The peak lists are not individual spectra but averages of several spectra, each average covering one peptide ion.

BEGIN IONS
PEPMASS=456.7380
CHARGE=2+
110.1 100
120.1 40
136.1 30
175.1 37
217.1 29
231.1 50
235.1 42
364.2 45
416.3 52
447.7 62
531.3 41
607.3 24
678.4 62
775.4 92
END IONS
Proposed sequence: HPFDGALR
How sure: confident, 99%
Formula: C41H61N13O11
Cleavages seen: 5 of 7
From protein: Voltage-dependent P/Q-type calcium channel subunit alpha-1A (Cacna1a, P54282)
Residues: 417-424
Protein's organism: Rattus norvegicus
Order taken from the database: G5-L7
Assigned peaks: 120.1 -> imm. F | 175.1 -> y1 | 217.1 -> b2-H2O | 235.1 -> b2 | 364.2 -> b3-H2O | 416.3 -> y4 | 447.7 -> precursor-H2O 2+ | 531.3 -> y5 | 607.3 -> b6-H2O | 678.4 -> y6 | 775.4 -> y7

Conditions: The sample originates from Rattus norvegicus. Precursors were fragmented using CID. Fragment tolerance: 0.5 m/z.